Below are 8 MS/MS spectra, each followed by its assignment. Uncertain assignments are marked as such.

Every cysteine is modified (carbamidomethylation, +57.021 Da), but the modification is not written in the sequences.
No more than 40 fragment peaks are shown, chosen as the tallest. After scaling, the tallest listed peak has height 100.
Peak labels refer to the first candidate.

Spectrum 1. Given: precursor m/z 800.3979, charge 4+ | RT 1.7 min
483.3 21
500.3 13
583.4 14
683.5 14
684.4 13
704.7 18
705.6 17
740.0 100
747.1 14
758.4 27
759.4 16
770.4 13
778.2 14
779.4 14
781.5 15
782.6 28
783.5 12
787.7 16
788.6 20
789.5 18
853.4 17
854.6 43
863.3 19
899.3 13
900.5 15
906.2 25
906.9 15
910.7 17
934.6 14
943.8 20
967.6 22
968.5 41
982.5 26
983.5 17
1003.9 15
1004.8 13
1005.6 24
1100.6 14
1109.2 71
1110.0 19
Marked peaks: y20³⁺ 740.0 | y20²⁺ 1109.2 | y15²⁺ 854.6 | y17²⁺ 968.5 | b10 982.5 | b5 483.3 | y24³⁺ 863.3 | b10 13C 983.5 | b9 853.4 | y18²⁺ 1003.9 | b7 683.5 | y11²⁺ 583.4 | y5-NH3 500.3
Suggested sequence: GQIAIEAGLEPLADLLWNEPSHDPDVEAAK (99%)

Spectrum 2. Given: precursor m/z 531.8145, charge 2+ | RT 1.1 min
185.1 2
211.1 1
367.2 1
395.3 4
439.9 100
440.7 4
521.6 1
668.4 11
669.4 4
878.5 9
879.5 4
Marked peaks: y8²⁺ 439.9 | y6 668.4 | y8 878.5 | b4 395.3 | y8 13C 879.5 | y6 13C 669.4 | b2 185.1 | a4 367.2
Suggested sequence: ALPLPDLAPR (60%)

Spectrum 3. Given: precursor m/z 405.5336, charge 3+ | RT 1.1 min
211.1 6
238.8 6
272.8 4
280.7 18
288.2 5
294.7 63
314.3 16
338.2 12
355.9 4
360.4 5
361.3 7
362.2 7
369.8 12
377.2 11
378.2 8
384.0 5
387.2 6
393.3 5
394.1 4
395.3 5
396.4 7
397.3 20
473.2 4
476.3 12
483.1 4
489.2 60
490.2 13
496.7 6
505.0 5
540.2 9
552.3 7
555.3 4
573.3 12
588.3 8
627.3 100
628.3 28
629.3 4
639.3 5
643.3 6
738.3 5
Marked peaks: y5 627.3 | b6²⁺ 294.7 | b5 489.2 | y5 13C 628.3 | y5²⁺ 314.3 | b5 13C 490.2 | b7²⁺ 338.2 | b9-H2O²⁺ 476.3 | y4 540.2 | b6 588.3 | y3 393.3
Suggested sequence: GM[Oxidation]VNAVSFM[Oxidation]VK (90%)

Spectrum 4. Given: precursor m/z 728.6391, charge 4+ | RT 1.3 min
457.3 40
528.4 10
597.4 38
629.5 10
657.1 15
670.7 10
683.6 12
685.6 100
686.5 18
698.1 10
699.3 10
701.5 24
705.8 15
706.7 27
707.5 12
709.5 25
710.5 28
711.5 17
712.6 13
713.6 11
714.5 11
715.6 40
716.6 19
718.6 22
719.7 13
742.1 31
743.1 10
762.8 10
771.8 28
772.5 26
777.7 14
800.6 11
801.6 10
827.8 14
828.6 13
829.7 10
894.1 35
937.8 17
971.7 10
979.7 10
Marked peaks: y13²⁺ 685.6 | b13²⁺ 715.6 | y13³⁺ 457.3 | y14²⁺ 742.1 | y12²⁺ 657.1 | y15²⁺ 777.7 | b15²⁺ 800.6 | b18²⁺ 971.7 | b11²⁺ 629.5
Suggested sequence: MTPSSQHYLVITALGADRPGIVNTITR (90%)

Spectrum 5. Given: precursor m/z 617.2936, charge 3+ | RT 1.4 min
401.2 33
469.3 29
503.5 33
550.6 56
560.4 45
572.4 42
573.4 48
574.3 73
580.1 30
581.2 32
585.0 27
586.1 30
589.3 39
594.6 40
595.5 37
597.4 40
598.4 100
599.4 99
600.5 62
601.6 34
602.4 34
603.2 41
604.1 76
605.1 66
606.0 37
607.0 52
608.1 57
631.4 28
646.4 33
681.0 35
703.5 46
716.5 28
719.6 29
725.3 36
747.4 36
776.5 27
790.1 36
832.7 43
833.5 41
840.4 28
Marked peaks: y9²⁺ 574.3 | b14²⁺ 790.1 | b13²⁺ 725.3 | y13²⁺ 747.4 | y3 401.2 | y11²⁺ 646.4 | y7²⁺ 469.3 | y14²⁺ 840.4 | b13-H2O²⁺ 716.5
Suggested sequence: GIWSDGSPLFM[Oxidation]EIEPR (90%)

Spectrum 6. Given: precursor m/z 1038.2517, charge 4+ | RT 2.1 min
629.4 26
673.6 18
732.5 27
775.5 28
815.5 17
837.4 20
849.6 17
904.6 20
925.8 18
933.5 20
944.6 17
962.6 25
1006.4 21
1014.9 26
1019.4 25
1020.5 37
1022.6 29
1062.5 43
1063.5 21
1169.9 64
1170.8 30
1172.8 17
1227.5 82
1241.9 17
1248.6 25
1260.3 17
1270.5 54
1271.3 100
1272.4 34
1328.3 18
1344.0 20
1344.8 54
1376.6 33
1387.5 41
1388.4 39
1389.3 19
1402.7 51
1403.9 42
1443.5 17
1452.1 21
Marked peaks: y21²⁺ 1227.5 | y20²⁺ 1169.9 | y22²⁺ 1270.5 | b11 1062.5 | y24²⁺ 1387.5 | b13 1376.6 | b8 775.5 | b14²⁺ 732.5 | b7-H2O 629.4 | b12 1248.6 | b11 13C 1063.5 | y25²⁺ 1452.1 | y23²⁺ 1344.0 | y14²⁺ 837.4 | y24³⁺ 925.8 | b16²⁺ 849.6
Suggested sequence: QGGGTFVQSSLWQSFSDPLVELLSDHPESQFDLLETR (90%)

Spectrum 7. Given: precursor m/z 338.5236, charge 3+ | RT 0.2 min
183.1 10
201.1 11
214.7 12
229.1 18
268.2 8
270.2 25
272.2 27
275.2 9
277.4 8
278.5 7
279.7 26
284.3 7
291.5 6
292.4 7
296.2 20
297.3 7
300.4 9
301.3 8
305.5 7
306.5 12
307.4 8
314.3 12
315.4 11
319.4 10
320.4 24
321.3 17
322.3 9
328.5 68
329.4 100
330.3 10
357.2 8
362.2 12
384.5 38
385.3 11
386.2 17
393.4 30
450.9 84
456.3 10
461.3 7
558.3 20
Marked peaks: y6²⁺ 329.4 | y8²⁺ 450.9 | y7²⁺ 393.4 | y5²⁺ 279.7 | y5 558.3 | b2 229.1 | a2 201.1 | b4 456.3 | y2 275.2 | b5²⁺ 277.4 | b3 357.2 | y4 461.3
Suggested sequence: LDQVPADKK (99%)

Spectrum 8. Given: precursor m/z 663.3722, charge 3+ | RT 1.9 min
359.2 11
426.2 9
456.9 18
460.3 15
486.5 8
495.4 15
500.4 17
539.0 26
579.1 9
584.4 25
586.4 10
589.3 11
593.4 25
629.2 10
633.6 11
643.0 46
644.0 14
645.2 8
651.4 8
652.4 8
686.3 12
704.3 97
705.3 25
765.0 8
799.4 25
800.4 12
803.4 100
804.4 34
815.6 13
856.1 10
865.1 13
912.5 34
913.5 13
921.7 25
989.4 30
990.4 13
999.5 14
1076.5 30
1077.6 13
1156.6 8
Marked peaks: y7 803.4 | y6 704.3 | b11²⁺ 643.0 | b8 912.5 | y7 13C 804.4 | y9 1076.5 | y8 989.4 | y9²⁺ 539.0 | b7 799.4 | b16²⁺ 921.7 | b10-H2O²⁺ 584.4 | y6 13C 705.3 | b10²⁺ 593.4 | b8²⁺ 456.9 | b9²⁺ 500.4 | y4 460.3 | y8²⁺ 495.4 | b9 999.5 | b15²⁺ 865.1 | b14²⁺ 815.6 | y9 13C 1077.6 | b8 13C 913.5 | y8 13C 990.4 | b6 686.3 | y3 359.2 | y5 589.3 | y10-H2O²⁺ 586.4 | b13²⁺ 765.0
Suggested sequence: FIKPAELLSWVDETVLK (99%)

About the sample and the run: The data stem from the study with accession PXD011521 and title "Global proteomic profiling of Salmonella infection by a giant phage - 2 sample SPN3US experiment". Protease used: trypsin. The measurements were made on LTQ Orbitrap Velos. Fragment m/z values are accurate only to about 0.5.